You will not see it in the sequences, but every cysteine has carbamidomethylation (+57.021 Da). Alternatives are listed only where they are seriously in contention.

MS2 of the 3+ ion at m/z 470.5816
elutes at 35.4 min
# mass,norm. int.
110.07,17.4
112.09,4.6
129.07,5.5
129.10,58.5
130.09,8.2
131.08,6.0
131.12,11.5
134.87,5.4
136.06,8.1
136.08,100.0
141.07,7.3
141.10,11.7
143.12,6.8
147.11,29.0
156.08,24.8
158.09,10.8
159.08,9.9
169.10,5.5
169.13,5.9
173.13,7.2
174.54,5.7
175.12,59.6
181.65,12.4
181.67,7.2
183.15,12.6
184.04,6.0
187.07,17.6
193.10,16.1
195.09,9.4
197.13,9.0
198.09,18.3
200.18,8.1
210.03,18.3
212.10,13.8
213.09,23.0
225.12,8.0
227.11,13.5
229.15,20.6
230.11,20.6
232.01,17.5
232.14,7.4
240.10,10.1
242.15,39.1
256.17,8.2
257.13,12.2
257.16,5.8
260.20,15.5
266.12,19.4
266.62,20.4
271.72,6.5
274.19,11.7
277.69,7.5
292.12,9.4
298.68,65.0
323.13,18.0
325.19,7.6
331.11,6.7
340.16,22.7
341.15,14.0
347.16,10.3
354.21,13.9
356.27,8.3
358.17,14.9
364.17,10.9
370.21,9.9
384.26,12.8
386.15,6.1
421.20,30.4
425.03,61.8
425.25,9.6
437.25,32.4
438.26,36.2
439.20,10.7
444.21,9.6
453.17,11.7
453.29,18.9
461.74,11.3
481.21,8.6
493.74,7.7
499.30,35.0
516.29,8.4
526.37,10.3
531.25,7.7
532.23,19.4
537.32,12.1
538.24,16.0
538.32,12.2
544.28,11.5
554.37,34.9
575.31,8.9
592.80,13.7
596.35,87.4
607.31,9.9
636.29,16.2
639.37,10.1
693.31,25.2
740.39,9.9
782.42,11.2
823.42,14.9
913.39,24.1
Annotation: {"immonium H": 110.07, "immonium Y": 136.08, "y(1)": 156.08, "a(2)": 200.18, "y(2)": 227.11, "int VGV": 256.17, "int GHA": 266.12, "y(5)-NH3^2": 266.62, "b(6)^2": 277.69, "y(7)^2": 347.16, "a(4)": 356.27, "y(3)": 364.17, "b(4)": 384.26, "y(4)": 421.20, "a(6)": 526.37, "y(5)-NH3": 532.23, "b(6)": 554.37, "y(6)": 636.29, "y(7)": 693.31, "y(9)": 913.39}
Matches:
1) KVGVIGYGSQGHAH (prob. 99%)
Formula: C62H96N20O18
Calculated mass: 1408.7211 Da
Precursor error: +1.3 ppm
Cleavages seen: 9 of 13
Order not shown by the fragments: K1-V4, S9-Q10

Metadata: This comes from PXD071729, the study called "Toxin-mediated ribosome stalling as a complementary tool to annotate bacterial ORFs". Sampled organism(s): Mycobacterium tuberculosis H37Rv. enzyme=trypsin. Instrument: Orbitrap Eclipse.